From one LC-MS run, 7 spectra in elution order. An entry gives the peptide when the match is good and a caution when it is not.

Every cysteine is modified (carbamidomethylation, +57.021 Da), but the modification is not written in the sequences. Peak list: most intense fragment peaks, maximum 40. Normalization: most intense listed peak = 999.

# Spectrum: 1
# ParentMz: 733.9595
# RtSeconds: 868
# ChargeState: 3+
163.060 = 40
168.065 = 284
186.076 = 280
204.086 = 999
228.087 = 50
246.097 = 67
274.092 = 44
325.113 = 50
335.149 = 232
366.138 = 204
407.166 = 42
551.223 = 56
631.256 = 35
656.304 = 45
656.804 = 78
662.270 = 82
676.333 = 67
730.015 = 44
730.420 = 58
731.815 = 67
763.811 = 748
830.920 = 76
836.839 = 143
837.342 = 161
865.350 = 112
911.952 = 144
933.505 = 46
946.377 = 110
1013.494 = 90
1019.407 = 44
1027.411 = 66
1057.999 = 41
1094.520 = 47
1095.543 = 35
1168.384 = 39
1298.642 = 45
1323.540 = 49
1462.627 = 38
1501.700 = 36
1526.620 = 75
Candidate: SN[+876.3223]SSM[+15.9949]HITDCR (90%)
Chemical formula: C83H138N20O45S2
Bonds covered: 2 of 10
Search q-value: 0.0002
Peak identities:
168.065 → oxonium HexNAc-2H2O
186.076 → oxonium HexNAc-H2O
204.086 → oxonium HexNAc
335.149 → y2
366.138 → oxonium HexHexNAc
551.223 → y4
631.256 → Y3(3+)
662.270 → Y0(2+)
763.811 → Y1(2+)
836.839 → Y1+Fuc(2+)
837.342 → Y1+Fuc(2+)+i
865.350 → Y2(2+)
946.377 → Y3(2+)
1027.411 → Y4(2+)
1323.540 → Y0
1526.620 → Y1

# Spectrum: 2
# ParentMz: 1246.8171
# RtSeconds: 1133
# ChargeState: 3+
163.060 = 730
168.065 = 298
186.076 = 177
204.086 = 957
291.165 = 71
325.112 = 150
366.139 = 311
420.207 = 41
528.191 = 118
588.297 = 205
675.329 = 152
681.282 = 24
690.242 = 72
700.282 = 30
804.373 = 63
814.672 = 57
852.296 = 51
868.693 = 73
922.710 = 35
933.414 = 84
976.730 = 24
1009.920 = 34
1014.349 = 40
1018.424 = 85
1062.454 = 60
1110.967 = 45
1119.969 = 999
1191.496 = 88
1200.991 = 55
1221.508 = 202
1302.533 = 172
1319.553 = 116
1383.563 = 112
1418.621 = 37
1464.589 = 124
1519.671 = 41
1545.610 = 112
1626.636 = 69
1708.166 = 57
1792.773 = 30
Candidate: EN[+1702.5813]GTDTVQEEEESPAEGSK (90%)
Chemical formula: C144H232N24O90
Bonds covered: 13 of 18
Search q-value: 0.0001
Peak identities:
168.065 → oxonium HexNAc-2H2O
186.076 → oxonium HexNAc-H2O
204.086 → oxonium HexNAc
291.165 → y3
366.139 → oxonium HexHexNAc
420.207 → y4
528.191 → oxonium Hex2HexNAc
588.297 → y6
675.329 → y7
700.282 → b7-NH3
804.373 → y8
814.672 → Y2(3+)
868.693 → Y3(3+)
922.710 → Y4(3+)
933.414 → y9
976.730 → Y5(3+)
1018.424 → Y0(2+)
1062.454 → y10
1119.969 → Y1(2+)
1191.496 → y11
1221.508 → Y2(2+)
1302.533 → y12-NH3
1319.553 → y12
1383.563 → Y4(2+)
1418.621 → y13
1464.589 → Y5(2+)
1519.671 → y14
1545.610 → b14
1792.773 → y17

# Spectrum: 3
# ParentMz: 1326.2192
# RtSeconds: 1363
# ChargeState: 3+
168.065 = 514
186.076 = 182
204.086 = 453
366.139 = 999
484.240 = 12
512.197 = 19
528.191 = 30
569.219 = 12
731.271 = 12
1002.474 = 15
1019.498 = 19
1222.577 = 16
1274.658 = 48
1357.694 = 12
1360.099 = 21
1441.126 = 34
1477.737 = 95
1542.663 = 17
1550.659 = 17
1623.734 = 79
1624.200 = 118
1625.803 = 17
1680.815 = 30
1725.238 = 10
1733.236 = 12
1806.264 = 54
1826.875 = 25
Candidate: no peptide assigned

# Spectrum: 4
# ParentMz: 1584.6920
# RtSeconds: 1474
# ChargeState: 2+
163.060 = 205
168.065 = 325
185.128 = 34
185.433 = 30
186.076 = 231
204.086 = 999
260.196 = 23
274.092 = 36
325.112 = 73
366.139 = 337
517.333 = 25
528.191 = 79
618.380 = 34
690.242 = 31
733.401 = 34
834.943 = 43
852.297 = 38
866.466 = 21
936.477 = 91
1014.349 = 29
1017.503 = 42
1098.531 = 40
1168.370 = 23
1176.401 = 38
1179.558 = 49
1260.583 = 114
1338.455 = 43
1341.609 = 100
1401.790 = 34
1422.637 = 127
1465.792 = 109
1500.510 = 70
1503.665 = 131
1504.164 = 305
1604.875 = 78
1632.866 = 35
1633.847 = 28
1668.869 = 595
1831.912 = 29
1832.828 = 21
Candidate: LAVTNTTM[+15.9949]TGTVLK, glycosylated (about 1703 Da of glycan, composition uncertain) (90%)
Peak identities:
168.065 → oxonium HexNAc-2H2O
185.128 → b2
186.076 → oxonium HexNAc-H2O
204.086 → oxonium HexNAc
260.196 → y2
366.139 → oxonium HexHexNAc
517.333 → y5
528.191 → oxonium Hex2HexNAc
618.380 → y6
733.401 → Y0(2+)
834.943 → Y1(2+)
866.466 → y8
936.477 → Y2(2+)
1017.503 → Y3(2+)
1098.531 → Y4(2+)
1179.558 → Y5(2+)
1465.792 → Y0
1668.869 → Y1

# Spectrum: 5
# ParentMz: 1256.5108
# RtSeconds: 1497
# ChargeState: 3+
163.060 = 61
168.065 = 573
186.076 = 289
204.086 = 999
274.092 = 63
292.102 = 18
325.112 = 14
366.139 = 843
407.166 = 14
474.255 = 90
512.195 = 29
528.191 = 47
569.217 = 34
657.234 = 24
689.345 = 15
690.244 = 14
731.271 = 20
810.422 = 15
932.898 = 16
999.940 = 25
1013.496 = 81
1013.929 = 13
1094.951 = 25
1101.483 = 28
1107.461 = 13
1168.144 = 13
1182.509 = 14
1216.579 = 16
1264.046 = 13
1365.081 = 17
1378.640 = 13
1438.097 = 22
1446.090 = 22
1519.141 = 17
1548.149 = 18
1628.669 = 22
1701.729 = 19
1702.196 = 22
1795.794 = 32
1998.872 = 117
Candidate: no peptide assigned

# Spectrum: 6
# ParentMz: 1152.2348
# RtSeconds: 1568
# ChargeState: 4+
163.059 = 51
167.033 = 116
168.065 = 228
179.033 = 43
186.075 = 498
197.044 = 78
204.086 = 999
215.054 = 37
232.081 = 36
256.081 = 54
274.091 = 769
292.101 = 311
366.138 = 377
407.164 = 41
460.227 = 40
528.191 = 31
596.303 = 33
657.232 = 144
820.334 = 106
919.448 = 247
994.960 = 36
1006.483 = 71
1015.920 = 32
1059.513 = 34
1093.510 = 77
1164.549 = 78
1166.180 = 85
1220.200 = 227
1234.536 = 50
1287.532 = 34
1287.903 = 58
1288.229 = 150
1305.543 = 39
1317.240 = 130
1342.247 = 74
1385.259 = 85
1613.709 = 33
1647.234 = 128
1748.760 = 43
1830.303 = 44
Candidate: no peptide assigned

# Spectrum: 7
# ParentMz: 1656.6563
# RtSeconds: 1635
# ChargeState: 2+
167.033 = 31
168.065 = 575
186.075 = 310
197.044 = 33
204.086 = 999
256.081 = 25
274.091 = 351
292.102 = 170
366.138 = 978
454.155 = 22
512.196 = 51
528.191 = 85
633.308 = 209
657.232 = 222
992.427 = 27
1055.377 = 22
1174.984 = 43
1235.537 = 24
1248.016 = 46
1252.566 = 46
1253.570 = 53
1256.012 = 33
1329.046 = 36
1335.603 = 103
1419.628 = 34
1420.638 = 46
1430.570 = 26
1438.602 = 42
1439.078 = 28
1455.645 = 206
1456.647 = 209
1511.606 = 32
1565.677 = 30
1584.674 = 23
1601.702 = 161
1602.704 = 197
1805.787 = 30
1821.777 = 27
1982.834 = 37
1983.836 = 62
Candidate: none found

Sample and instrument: Proteins digested either in solution (ISD) or by protein aggregation capture (PAC); optional plasma pretreatments coded SMSC and RPR; LC-MS/MS proteomics. The sample was digested using trypsin. MS2 fragmentation method: HCD.